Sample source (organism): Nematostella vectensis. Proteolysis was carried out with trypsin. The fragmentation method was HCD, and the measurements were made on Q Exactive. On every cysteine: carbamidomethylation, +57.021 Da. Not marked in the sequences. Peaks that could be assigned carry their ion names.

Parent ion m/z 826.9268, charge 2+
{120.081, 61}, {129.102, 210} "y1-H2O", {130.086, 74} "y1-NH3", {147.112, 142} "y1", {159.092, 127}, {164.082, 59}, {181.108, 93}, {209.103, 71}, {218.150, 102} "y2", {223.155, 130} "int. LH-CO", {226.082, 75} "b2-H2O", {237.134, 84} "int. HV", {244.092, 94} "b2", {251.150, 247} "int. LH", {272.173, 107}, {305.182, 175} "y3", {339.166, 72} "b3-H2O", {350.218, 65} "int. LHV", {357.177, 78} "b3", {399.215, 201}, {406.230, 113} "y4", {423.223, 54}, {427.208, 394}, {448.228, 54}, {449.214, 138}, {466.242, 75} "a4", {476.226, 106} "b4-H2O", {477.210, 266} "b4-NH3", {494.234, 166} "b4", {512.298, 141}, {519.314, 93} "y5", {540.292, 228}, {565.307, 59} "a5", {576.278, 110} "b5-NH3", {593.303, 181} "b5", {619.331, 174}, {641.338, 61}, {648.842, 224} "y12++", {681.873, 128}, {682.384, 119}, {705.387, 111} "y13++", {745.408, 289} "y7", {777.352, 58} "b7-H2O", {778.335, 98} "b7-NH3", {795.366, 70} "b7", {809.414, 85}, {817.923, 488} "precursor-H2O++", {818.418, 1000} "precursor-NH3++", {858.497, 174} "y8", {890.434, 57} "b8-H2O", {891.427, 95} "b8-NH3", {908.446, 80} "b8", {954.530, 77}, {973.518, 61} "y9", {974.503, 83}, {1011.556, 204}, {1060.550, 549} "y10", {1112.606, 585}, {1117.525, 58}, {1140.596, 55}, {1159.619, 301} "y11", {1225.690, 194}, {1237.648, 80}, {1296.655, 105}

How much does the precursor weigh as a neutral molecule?
Computed: 1651.839 Da. Method: (m/z − 1.00728) × 2.

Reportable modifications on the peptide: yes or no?
No modification to report.

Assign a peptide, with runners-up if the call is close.
QDLHVSDLPELTSAK (prob. 99%)

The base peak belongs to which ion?
Identity of m/z 818.418: precursor-NH3++ - the whole peptide after loss of ammonia.

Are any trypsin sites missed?
The peptide contains none.

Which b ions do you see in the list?
b2, b3, b4, b5, b7 and b8.

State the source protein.
Electron transfer flavoprotein subunit alpha (NEMVEDRAFT_v1g181047, A7RR94), residues 210 to 224.